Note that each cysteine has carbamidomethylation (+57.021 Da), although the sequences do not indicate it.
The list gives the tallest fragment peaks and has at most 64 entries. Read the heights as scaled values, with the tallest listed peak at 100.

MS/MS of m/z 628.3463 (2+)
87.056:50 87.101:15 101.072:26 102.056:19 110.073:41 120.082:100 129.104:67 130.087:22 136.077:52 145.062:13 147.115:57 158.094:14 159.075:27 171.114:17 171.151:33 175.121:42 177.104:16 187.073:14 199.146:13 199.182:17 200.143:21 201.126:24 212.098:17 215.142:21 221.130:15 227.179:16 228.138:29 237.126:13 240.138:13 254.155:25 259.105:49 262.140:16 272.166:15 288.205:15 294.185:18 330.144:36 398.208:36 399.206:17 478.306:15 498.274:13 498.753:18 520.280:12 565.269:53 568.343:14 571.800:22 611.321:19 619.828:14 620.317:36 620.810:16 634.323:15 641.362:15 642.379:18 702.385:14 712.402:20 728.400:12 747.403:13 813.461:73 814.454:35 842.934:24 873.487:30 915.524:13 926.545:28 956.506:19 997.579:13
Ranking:
1. SGNALTAYALFK (near certain)
Mods: none; Formula: C58H90N14O17; Theoretical neutral mass: 1254.6608 Da; Precursor error: +13.7 ppm; Matched intensity: 40%; Bonds covered: 9 of 11; From protein: Protein FAM210A (FAM210A, Q96ND0); Species: Homo sapiens; Measured neutral mass: 1254.678 Da; Cleavage: one end was not made by the enzyme; Order taken from the database: S1-G2, A9-L10
Annotated peaks: 120.082 -> Imm-F, 813.461 -> y7, 129.104 -> y1-H2O, 147.115 -> y1, 136.077 -> Imm-Y, 87.056 -> Imm-N, 259.105 -> b3, 330.144 -> b4, 926.545 -> y8, 130.087 -> y1-NH3, 712.402 -> y6, 294.185 -> y2, 641.362 -> y5, 478.306 -> y4, 619.828 -> parent-NH3++, 145.062 -> b2, 997.579 -> y9

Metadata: Source species: Homo sapiens. Recorded for this sample: strain: HK-2; material: cells. Enzymatic digestion was performed using trypsin. Spectra were acquired by HCD fragmentation; the instrument was Q Exactive.